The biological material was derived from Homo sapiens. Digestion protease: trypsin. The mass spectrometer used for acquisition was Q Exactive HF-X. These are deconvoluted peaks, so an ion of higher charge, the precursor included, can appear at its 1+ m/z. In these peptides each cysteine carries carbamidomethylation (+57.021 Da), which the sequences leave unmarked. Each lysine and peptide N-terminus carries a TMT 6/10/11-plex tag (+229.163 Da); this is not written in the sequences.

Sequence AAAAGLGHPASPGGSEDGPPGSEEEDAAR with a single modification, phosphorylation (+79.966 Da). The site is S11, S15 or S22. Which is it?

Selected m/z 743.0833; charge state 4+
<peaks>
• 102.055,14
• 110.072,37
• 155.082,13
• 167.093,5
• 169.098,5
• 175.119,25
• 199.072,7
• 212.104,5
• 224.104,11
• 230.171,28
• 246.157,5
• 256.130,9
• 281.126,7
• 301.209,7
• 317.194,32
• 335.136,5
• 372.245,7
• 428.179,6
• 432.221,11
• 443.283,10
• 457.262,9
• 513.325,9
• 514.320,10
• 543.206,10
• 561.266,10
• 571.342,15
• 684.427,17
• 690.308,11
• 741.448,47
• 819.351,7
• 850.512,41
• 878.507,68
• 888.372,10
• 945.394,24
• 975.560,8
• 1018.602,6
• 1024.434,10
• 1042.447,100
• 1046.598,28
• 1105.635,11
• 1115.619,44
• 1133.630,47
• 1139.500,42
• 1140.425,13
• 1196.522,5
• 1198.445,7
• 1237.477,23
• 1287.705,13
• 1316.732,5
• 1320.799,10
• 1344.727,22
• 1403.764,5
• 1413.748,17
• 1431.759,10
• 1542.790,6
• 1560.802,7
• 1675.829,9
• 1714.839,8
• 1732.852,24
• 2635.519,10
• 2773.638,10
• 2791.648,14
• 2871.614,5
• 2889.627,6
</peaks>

y10 at 1140.425, y11 at 1237.477 and b18 at 1732.852 can be explained by S22 but not by S15. A fit to b11 at 1133.630, y11 at 1237.477 and b18 at 1732.852 is obtained with S22 and not with S11. With the modification at S22, the peptide reads AAAAGLGHPASPGGSEDGPPGS(ph)EEEDAAR.

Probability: 0.99
Fragment ions:
imm(E) 102.055
imm(H) 110.072
internal PG 155.082
internal PA 169.098
y1 175.119
internal PGG 212.104
intact tag 230.171
y2 246.157
internal PAS 256.130
b1 301.209
y3 317.194
b2 372.245
internal PGGSE 428.179
y4 432.221
b3 443.283
b4 514.320
internal PGGSED 543.206
y5 561.266
b5 571.342
b6 684.427
y6 690.308
b7 741.448
y7 819.351
a8 850.512
b8 878.507
y8-H3PO4 888.372
y9-H3PO4 945.394
b9 975.560
a10 1018.602
y10-H3PO4 1042.447
b10 1046.598
a11 1105.635
b11-H2O 1115.619
b11 1133.630
y11-H3PO4 1139.500
y10 1140.425
y12-H3PO4 1196.522
y11 1237.477
b13 1287.705
a14 1316.732
b14 1344.727
a15 1403.764
b15-H2O 1413.748
b15 1431.759
b16-H2O 1542.790
b16 1560.802
b17 1675.829
b18-H2O 1714.839
b18 1732.852